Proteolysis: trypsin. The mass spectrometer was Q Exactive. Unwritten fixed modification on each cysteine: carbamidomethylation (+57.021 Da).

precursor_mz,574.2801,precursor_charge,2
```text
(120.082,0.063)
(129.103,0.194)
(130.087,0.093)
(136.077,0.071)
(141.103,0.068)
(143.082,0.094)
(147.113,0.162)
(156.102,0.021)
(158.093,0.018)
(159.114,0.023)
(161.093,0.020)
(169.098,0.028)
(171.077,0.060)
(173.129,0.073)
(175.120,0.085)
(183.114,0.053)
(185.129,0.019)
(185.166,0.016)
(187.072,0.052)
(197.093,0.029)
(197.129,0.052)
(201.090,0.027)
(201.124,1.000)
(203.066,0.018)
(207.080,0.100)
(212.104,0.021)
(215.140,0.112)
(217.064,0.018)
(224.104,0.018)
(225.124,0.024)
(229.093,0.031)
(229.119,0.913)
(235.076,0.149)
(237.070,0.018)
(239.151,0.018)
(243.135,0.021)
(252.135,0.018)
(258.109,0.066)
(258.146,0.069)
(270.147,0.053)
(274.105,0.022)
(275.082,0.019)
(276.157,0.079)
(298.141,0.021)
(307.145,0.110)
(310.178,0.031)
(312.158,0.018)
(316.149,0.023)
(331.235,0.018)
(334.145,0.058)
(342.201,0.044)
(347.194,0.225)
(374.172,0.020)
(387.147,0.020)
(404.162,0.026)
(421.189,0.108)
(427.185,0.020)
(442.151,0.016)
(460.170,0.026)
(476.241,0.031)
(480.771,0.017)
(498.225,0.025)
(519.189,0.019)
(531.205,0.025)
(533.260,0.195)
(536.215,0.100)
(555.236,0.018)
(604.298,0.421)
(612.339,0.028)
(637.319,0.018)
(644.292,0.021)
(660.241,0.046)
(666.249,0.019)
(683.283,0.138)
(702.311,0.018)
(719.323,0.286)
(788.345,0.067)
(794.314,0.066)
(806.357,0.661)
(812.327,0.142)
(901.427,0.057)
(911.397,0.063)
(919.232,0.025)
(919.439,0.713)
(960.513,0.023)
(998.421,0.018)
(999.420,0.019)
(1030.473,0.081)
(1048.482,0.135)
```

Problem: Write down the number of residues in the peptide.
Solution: Peptide length = 11 residues.

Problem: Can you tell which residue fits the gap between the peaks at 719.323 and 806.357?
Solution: The gap amounts to 87.034; the matching residue is serine (S) at residue mass 87.032.

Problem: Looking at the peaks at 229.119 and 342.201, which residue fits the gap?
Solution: Between the peaks lies a gap of 113.082, matching leucine or isoleucine (L/I), for which the residue mass is 113.084.

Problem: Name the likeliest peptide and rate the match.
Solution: VELSDAGEAEK
Certainty: 0.99

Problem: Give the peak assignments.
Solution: y1-H2O = 129.103 | y1-NH3 = 130.087 | y1 = 147.113 | internal DA = 187.072 | a2 = 201.124 | internal SD = 203.066 | internal EL-CO = 215.140 | internal EL-H2O = 225.124 | b2 = 229.119 | internal EL = 243.135 | internal AGE = 258.109 | y2-H2O = 258.146 | internal SDA = 274.105 | y2 = 276.157 | internal LSD-H2O = 298.141 | internal LSD = 316.149 | b3 = 342.201 | y3 = 347.194 | y4 = 476.241 | y5 = 533.260 | y6 = 604.298 | y7 = 719.323 | y8-H2O = 788.345 | y8 = 806.357 | y9-H2O = 901.427 | y9 = 919.439 | y10-H2O = 1030.473 | y10 = 1048.482